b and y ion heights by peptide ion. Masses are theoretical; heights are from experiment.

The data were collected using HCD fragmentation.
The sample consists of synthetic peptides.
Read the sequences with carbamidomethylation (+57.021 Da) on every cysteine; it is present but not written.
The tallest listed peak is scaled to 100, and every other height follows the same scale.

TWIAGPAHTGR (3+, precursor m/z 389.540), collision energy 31
BEGIN PEAKS
766.395|37.5 "y8"
695.358|42.3 "y7"
638.337|18.3 "y6"
541.284|22.9 "y5"
470.247|35.6 "y4"
440.243|25.5 "y9^2"
383.701|77.0 "y8^2"
348.183|100.0 "y7^2"
333.188|34.9 "y3"
319.672|57.2 "y6^2"
288.134|42.1 "b2"
271.146|3.1 "y5^2"
235.627|14.9 "y4^2"
232.140|5.8 "y2"
175.119|29.3 "y1"
END PEAKS

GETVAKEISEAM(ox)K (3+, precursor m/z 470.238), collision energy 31
BEGIN PEAKS
1022.519|11.4 "y9"
951.482|9.9 "y8"
823.387|56.4 "y7"
715.362|13.8 "b7"
694.344|35.9 "y6"
611.821|79.5 "y11^2"
581.260|100.0 "y5"
561.297|40.9 "y10^2"
511.763|88.3 "y9^2"
494.228|29.7 "y4"
476.244|31.7 "y8^2"
458.243|12.9 "b9^2"
365.185|41.2 "y3"
294.148|23.8 "y2"
288.119|23.5 "b3"
187.071|69.9 "b2"
147.113|88.0 "y1"
END PEAKS

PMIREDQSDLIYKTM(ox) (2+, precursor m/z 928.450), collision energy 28
BEGIN PEAKS
1589.799|12.0 "b13"
1461.704|50.6 "b12"
1298.641|100.0 "b11"
1185.557|38.1 "b10"
1114.545|3.7 "y9"
1072.473|45.2 "b9"
957.446|6.4 "b8"
870.414|6.3 "b7"
845.927|61.7 "b14^2"
795.403|15.3 "b13^2"
784.427|15.2 "y6"
742.355|27.9 "b6"
731.356|10.2 "b12^2"
671.343|6.3 "y5"
649.824|25.4 "b11^2"
627.328|4.8 "b5"
593.282|35.3 "b10^2"
558.259|67.6 "y4"
536.740|32.7 "b9^2"
498.286|2.8 "b4"
395.196|59.4 "y3"
267.101|55.4 "y2"
229.101|3.1 "b2"
166.053|9.6 "y1"
END PEAKS

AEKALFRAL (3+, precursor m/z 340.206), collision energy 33
BEGIN PEAKS
818.525|1.4 "y7"
690.430|89.2 "y6"
619.393|44.9 "y5"
513.303|2.0 "b5"
506.309|100.0 "y4"
409.766|3.7 "y7^2"
408.740|2.6 "b7^2"
400.219|19.1 "b4"
359.240|31.2 "y3"
329.182|13.1 "b3"
253.658|0.7 "y4^2"
203.139|3.5 "y2"
201.087|5.9 "b2"
132.102|4.8 "y1"
END PEAKS